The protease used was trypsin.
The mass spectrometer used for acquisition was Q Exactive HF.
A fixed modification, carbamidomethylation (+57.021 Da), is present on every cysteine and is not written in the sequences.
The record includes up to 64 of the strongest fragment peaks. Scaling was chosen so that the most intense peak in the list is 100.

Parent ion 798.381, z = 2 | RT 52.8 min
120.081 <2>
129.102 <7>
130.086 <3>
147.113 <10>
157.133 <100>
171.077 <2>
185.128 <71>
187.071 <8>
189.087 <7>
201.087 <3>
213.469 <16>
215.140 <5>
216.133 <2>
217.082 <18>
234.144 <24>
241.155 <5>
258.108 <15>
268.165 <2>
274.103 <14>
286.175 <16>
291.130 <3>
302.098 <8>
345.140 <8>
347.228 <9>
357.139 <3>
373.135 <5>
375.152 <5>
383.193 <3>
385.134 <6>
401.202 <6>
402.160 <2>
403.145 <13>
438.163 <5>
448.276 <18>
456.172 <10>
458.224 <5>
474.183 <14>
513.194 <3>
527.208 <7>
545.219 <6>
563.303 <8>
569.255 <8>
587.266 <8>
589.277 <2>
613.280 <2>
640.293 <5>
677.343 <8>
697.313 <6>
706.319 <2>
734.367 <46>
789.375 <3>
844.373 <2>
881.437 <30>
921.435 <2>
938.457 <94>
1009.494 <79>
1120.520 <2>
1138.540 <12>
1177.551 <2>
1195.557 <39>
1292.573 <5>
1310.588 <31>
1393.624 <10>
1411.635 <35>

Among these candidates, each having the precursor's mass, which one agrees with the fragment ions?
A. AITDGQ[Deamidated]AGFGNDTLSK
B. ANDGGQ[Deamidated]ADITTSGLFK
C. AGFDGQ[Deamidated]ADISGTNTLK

A = AITDGQ[Deamidated]AGFGNDTLSK.

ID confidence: 99%
Fragment annotation: 120.081 -> imm. F | 129.102 -> y1-H2O+ | 130.086 -> y1-NH3+ | 147.113 -> y1+ | 157.133 -> a2+ | 185.128 -> b2+ | 187.071 -> internal GQ[Deamidated] | 189.087 -> internal TD-CO | 201.087 -> internal Q[Deamidated]A | 215.140 -> internal IT | 216.133 -> y2-H2O+ | 217.082 -> internal TD | 234.144 -> y2+ | 258.108 -> internal GQ[Deamidated]A | 268.165 -> b3-H2O+ | 274.103 -> internal TDG | 286.175 -> b3+ | 302.098 -> internal DGQ[Deamidated] | 347.228 -> y3+ | 373.135 -> internal DGQ[Deamidated]A | 383.193 -> b4-H2O+ | 401.202 -> b4+ | 403.145 -> internal TDGQ[Deamidated] | 448.276 -> y4+ | 458.224 -> b5+ | 563.303 -> y5+ | 569.255 -> b6-H2O+ | 587.266 -> b6+ | 589.277 -> y12-H2O++ | 640.293 -> b7-H2O+ | 677.343 -> y6+ | 697.313 -> b8-H2O+ | 706.319 -> y14++ | 734.367 -> y7+ | 789.375 -> prec-H2O++ | 881.437 -> y8+ | 921.435 -> y9-NH3+ | 938.457 -> y9+ | 1009.494 -> y10+ | 1120.520 -> y11-H2O+ | 1138.540 -> y11+ | 1177.551 -> y12-H2O+ | 1195.557 -> y12+ | 1292.573 -> y13-H2O+ | 1310.588 -> y13+ | 1393.624 -> y14-H2O+ | 1411.635 -> y14+